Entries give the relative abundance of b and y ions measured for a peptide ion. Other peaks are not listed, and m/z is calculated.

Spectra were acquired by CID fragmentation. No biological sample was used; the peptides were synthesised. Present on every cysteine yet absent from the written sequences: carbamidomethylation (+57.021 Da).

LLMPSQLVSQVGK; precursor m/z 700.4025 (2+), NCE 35
204.134 <1%> <y2>
227.175 <10%> <b2>
303.203 <2%> <y3>
358.216 <6%> <b3>
431.261 <2%> <y4>
518.293 <13%> <y5>
521.798 <50%> <y10^2>
587.318 <100%> <y11^2>
617.362 <7%> <y6>
643.860 <2%> <y12^2>
670.359 <3%> <b6>
730.446 <6%> <y7>
783.443 <3%> <b7>
858.504 <3%> <y8>
882.512 <8%> <b8>
945.536 <4%> <y9>
969.544 <1%> <b9>
1042.589 <99%> <y10>
1097.602 <3%> <b10>
1173.630 <18%> <y11>
1196.671 <9%> <b11>
1253.692 <2%> <b12>

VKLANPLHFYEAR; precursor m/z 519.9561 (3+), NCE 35
228.171 <5%> <b2>
246.156 <6%> <y2>
341.255 <2%> <b3>
411.698 <5%> <y6^2>
412.292 <3%> <b4>
437.269 <5%> <b8^2>
510.803 <2%> <b9^2>
538.262 <3%> <y4>
573.788 <6%> <y9^2>
609.307 <18%> <y10^2>
656.856 <10%> <b11^2>
665.849 <100%> <y11^2>
685.330 <8%> <y5>
729.896 <3%> <y12^2>
736.472 <2%> <b7>
822.389 <5%> <y6>
1032.526 <2%> <y8>

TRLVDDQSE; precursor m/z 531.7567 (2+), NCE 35
235.092 <39%> <y2>
235.658 <2%> <b4^2>
258.156 <15%> <b2>
350.685 <5%> <b6^2>
363.151 <8%> <y3>
371.240 <8%> <b3>
414.714 <10%> <b7^2>
458.230 <47%> <b8^2>
470.309 <100%> <b4>
478.178 <16%> <y4>
481.233 <8%> <y8^2>
585.336 <32%> <b5>
593.205 <50%> <y5>
692.273 <6%> <y6>
700.362 <26%> <b6>
805.357 <37%> <y7>
828.421 <94%> <b7>
915.453 <73%> <b8>